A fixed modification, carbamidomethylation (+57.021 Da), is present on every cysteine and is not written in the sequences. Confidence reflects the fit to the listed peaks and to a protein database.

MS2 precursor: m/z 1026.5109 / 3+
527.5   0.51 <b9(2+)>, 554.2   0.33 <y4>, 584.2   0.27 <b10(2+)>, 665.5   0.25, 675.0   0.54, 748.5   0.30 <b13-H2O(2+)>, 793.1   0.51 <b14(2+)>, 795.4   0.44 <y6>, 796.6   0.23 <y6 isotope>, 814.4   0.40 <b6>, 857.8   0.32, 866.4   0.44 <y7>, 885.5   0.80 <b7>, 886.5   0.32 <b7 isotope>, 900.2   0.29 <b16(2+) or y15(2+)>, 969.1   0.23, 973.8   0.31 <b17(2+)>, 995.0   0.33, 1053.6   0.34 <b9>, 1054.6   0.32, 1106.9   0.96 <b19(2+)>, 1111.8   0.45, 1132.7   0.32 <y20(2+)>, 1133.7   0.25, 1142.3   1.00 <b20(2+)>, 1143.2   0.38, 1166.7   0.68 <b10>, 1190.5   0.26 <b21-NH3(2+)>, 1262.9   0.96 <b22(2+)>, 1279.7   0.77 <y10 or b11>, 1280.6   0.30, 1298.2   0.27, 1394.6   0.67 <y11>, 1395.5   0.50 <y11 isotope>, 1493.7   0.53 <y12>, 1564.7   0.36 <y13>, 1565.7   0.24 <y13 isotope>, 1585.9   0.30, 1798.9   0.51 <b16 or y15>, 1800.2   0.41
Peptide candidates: {"RHPFLYAPAILSFAVDFEHALQSCCK": "very strong"}
Elemental formula: C141H209N37O37S2
Theoretical neutral mass: 3076.5052 Da
Cleavages seen: 11 of 25
Organism: Gallus gallus
Neutral mass: 3076.511 Da
Order taken from the database: R1-Y6, P8-A9, L11-F13, D16-F17, E18-H19, L21-Q22, S23-K26

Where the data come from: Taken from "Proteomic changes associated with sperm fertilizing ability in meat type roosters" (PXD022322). Material from Gallus gallus was analysed. Sperm protein content of fertile (fertility above 70%) and subfertile (below 40%) meat-type roosters was compared by label-free GeLC-MS/MS. The aim was to find proteins linked to sperm fertilizing ability. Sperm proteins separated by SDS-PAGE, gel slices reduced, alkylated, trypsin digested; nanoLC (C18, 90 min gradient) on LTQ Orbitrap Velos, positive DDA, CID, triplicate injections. Protease used: trypsin. The spectra were recorded on LTQ Orbitrap Velos. The fragment scans are low resolution (about ±0.5 m/z).